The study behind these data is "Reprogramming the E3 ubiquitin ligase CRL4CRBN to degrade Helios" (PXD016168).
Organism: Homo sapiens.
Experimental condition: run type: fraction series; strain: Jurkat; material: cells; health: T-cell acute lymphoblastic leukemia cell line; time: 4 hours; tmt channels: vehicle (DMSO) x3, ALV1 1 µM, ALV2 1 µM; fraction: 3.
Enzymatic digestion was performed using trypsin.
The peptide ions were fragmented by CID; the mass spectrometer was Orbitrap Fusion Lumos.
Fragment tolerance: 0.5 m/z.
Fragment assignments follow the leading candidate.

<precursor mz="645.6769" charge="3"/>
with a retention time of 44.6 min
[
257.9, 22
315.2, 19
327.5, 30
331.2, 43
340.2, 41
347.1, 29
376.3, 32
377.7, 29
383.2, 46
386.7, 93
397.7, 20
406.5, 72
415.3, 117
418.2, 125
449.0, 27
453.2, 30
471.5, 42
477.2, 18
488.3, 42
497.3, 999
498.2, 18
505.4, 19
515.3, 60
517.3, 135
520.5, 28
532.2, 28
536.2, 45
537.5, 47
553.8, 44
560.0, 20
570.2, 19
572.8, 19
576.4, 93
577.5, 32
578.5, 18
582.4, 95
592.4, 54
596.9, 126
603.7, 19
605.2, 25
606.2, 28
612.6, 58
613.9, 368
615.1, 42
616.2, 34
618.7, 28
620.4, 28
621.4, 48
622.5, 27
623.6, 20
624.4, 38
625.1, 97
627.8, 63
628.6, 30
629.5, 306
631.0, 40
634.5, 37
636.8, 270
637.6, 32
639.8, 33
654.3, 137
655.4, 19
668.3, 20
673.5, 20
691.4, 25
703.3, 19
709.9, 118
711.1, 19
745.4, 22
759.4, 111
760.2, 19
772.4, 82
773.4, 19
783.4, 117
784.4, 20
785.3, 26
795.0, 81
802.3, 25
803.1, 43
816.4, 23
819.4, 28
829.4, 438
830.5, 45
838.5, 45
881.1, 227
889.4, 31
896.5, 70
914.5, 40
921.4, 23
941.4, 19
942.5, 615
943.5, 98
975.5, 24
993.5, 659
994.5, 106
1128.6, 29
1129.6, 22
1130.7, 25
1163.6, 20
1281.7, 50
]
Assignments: 331.2 (b1), 347.1 (y3), 386.7 (b5(2+)), 415.3 (b6(2+)), 418.2 (y4), 497.3 (y9(2+)), 515.3 (b3), 517.3 (y5), 553.8 (y10(2+)), 582.4 (y11(2+)), 654.3 (y6), 655.4 (y6 isotope), 709.9 (b11(2+)), 759.4 (b12(2+)), 772.4 (b5), 773.4 (b5 isotope), 783.4 (y7), 784.4 (y7 isotope), 795.0 (b13(2+)), 829.4 (b6), 830.5 (b6 isotope), 881.1 (b15(2+)), 896.5 (y8), 942.5 (b7), 943.5 (b7 isotope), 993.5 (y9), 994.5 (y9 isotope), 1163.6 (y11), 1281.7 (b10)
Peptide call: [+229.1629]-TPSQEGLPLEHVAGDR - very strong, 99%
Mods: a TMT 6/10/11-plex tag on the N-terminus
Chemical formula: C80[13C]4H136N23[15N]O28
Monoisotopic mass: 1934.0060 Da
Share of listed intensity explained: 59%
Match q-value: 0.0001
Source protein: tRNA (uracil-5-)-methyltransferase homolog A (TRMT2A, Q8IZ69)
Protein's organism: Homo sapiens
Stretches of unproven order: P2-S3, Q4-E5, G14-D15